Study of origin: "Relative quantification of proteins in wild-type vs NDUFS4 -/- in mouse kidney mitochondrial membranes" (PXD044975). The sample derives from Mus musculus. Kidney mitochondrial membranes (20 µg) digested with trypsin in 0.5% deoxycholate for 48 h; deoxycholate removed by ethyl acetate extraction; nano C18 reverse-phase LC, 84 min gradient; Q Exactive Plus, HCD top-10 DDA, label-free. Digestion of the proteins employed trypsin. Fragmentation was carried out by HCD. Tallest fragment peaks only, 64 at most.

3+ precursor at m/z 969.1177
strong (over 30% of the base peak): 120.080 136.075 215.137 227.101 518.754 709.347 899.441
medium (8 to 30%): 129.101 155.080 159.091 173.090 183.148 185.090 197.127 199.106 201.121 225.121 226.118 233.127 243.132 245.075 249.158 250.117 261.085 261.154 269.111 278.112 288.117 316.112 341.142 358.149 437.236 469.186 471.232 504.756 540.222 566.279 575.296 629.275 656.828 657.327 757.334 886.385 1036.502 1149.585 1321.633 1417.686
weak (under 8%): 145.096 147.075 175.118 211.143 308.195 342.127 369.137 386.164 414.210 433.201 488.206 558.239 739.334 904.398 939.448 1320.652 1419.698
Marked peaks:
269.111	y2 +YS
739.334	y6
1320.652	y11
1417.686	y12 +P
709.347	y12^2+
243.132	b2 +EI
558.239	b5 +EDA
629.275	b6 +A
757.334	b7 +Q
904.398	b8 +F
225.121	b2-H2O
469.186	b4-H2O
540.222	b5-H2O
886.385	b8-H2O
215.137	a2
288.117	int TAD
308.195	int PPL
316.112	int EDA
342.127	int DPE
358.149	int GYH
386.164	int DAAQ
414.210	int YHI
437.236	int EPPL
471.232	int LGYH
566.279	int PPLEE
120.080	F immonium
136.075	Y immonium
Peptide: EIEDAAQFATADPEPPLEELGYHIYS (fairly confident, 90%)
PTMs: none; Elemental formula: C131H189N29O46; Matched intensity: 41%; Cleavages seen: 9 of 25; Source protein: Pyruvate dehydrogenase E1 component subunit alpha, somatic form, mitochondrial (Pdha1, P35486); Residues: 345-370; Protein's organism: Mus musculus; Precursor neutral mass: 2904.331 Da; Cleavage: one end was not made by the enzyme; Order taken from the database: E1-I2, E3-A5, A9-E14, P16-L20, G21-I24, Y25-S26